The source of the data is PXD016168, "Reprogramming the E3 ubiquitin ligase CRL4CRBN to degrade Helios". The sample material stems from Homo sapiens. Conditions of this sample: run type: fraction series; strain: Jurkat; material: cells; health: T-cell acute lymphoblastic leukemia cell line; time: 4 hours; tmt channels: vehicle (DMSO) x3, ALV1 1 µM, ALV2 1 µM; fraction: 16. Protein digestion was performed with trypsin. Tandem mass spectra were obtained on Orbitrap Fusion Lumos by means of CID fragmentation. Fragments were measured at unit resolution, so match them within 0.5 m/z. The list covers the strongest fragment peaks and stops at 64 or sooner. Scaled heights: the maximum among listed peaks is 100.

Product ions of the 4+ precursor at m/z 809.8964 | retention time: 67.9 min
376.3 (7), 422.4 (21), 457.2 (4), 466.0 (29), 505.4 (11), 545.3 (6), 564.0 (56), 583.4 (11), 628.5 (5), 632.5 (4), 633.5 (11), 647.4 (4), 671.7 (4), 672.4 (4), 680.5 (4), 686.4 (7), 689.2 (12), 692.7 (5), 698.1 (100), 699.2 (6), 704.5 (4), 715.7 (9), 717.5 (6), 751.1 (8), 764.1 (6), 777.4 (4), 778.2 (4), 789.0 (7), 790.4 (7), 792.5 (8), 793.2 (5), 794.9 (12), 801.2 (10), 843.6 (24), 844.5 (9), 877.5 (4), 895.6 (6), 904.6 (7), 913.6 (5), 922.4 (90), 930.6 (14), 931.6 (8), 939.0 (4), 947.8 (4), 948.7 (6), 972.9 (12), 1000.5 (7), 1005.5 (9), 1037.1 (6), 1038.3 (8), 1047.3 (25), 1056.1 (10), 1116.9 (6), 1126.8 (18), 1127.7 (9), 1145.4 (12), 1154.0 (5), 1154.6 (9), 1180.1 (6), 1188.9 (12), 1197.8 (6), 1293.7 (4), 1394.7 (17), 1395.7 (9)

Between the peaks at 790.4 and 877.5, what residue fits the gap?
The difference is 87.1, which corresponds to serine (S), residue mass 87.0.

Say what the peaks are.
y1 at 376.3 | y2 at 505.4 | y3 at 633.5 | y5 at 843.6 | y5^2+ at 422.4 | y6 at 930.6 | y6^2+ at 466.0 | y8 at 1126.8 | y8^2+ at 564.0 | y11^2+ at 715.7 | y12^2+ at 751.1 | y16^2+ at 922.4 | y17^2+ at 972.9 | b3 at 545.3 | b6 at 790.4 | b7 at 877.5 | b8 at 1005.5 | b9^2+ at 583.4 | b11 at 1394.7 | b11^2+ at 698.1 | b16^2+ at 904.6 | b19^2+ at 1056.1 | b21^2+ at 1154.0 | b22^2+ at 1197.8 | y13-18^2+ at 792.5 | b16-18^2+ at 895.6 | b17-18^2+ at 939.0 | b19-18^2+ at 1047.3 | y5 13C at 844.5 | y6 13C at 931.6 | y8 13C at 1127.7 | b11 13C at 1395.7

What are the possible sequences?
1) [TMT6plex]-DAETGSSQC[Carbamidomethyl]QTPGSTASSEPVSPLQEK[TMT6plex] | 99%